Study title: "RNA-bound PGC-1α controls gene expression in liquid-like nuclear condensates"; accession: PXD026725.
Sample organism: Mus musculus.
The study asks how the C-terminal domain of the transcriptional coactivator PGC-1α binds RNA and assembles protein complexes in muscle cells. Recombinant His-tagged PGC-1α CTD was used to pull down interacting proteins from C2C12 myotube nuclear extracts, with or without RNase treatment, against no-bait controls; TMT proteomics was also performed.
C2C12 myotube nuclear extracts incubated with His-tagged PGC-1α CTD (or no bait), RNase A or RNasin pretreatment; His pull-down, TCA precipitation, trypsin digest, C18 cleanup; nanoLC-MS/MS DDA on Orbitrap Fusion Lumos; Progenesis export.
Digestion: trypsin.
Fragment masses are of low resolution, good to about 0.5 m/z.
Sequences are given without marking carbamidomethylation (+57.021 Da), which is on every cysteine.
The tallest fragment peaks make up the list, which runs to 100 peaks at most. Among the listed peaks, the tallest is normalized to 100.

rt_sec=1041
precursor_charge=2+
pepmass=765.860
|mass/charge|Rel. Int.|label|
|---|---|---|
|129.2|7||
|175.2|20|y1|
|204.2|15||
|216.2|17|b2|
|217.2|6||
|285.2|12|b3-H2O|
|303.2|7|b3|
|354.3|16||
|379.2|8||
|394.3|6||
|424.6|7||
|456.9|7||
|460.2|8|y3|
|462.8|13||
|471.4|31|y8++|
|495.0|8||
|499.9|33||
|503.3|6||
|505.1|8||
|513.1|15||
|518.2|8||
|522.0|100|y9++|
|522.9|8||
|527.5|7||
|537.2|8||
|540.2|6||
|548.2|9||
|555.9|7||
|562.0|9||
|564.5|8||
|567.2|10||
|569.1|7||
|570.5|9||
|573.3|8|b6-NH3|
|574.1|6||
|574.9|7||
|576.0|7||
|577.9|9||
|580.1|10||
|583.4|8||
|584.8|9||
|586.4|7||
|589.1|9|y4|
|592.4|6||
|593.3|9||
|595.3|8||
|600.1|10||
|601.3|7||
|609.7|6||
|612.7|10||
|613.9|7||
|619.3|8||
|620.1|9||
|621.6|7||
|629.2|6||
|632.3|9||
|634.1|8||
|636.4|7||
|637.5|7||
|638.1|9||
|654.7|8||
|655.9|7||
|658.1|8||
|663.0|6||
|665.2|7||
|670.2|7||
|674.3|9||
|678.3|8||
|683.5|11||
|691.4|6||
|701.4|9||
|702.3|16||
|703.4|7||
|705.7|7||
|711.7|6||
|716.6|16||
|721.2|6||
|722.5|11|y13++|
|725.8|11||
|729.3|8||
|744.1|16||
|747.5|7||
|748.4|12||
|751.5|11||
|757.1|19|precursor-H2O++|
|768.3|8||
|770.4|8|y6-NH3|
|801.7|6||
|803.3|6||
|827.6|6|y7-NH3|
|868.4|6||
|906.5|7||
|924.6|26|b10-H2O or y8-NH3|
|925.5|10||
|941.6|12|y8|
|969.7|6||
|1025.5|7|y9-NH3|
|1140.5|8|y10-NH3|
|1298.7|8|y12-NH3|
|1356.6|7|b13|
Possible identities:
  SQSADTPGPTERER (99%)
Modified residues: none
Share of listed intensity explained: 31%
Bond coverage: 8 of 13
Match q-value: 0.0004
From protein: Homer protein homolog 3 (Homer3, Q99JP6)
Protein positions: 157-170
Protein's organism: Mus musculus